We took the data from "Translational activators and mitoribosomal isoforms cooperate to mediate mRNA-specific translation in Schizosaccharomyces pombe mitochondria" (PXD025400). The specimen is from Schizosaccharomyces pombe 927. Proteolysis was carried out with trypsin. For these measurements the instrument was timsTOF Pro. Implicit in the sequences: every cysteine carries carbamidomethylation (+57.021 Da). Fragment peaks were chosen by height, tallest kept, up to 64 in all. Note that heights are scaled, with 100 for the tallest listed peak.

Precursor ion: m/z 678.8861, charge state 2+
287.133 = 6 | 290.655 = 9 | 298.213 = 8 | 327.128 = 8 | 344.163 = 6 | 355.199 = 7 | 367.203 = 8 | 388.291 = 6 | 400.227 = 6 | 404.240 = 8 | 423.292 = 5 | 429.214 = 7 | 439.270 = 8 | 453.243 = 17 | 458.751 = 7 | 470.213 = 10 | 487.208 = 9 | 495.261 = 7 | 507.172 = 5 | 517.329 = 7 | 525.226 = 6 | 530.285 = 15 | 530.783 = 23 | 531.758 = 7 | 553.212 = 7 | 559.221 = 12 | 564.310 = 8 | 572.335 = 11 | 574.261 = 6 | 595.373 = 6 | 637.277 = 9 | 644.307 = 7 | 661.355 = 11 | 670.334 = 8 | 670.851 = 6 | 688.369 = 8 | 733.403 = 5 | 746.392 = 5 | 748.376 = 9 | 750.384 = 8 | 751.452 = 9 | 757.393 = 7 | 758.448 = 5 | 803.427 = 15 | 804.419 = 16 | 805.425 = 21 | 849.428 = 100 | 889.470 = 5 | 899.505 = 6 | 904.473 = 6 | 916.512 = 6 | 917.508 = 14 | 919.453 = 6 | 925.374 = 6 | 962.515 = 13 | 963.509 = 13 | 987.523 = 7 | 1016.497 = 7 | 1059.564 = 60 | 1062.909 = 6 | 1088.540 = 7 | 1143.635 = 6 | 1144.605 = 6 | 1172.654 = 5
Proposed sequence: LAIPITSQQMVR
Probability correct: 99%
Chemical formula: C59H105N17O17S | Monoisotopic mass: 1355.7595 Da | Mass error: -1.4 ppm | Share of listed intensity explained: 32% | Bond coverage: 6 of 11 | Protein's organism: Schizosaccharomyces pombe | Measured neutral mass: 1355.758 Da
Matched peaks:
298.213 b(3)+
530.285 y(9)++
661.355 y(5)+
748.376 y(6)+
849.428 y(7)+
962.515 y(8)+
1059.564 y(9)+
1172.654 y(10)+